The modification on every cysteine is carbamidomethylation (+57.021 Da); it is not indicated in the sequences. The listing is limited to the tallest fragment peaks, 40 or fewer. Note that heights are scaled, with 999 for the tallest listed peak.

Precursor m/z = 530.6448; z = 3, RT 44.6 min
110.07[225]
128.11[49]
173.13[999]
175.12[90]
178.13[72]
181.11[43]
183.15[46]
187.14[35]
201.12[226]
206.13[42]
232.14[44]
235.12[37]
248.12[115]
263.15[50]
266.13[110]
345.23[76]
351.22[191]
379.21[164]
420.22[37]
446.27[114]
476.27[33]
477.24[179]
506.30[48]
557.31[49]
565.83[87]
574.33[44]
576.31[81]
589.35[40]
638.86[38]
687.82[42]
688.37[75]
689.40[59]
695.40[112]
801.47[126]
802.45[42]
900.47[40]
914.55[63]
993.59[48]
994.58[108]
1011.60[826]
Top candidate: SLLGAHPILNQTIGR
Conf.: 0.99
Elemental formula: C70H120N22O20; Monoisotopic mass: 1588.9049 Da; Error: +4.8 ppm; Matched intensity: 76%; Source protein: 2-phosphoxylose phosphatase 1 (PXYLP1, Q8TE99); Position in protein: 345-359; Neutral mass: 1588.913 Da
Fragment matches: 110.07 = H immonium, 173.13 = a2, 175.12 = y1, 201.12 = b2, 232.14 = y2, 235.12 = internal HP, 266.13 = internal GAH, 345.23 = y3, 379.21 = internal LGAH, 446.27 = y4, 506.30 = y9++, 557.31 = y5-NH3, 565.83 = y10-H2O++, 574.33 = y5, 638.86 = y12++, 688.37 = y6, 695.40 = y13++, 801.47 = y7, 914.55 = y8, 993.59 = y9-H2O, 994.58 = y9-NH3, 1011.60 = y9

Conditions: The specimen is from Homo sapiens. MS2 fragmentation method: HCD.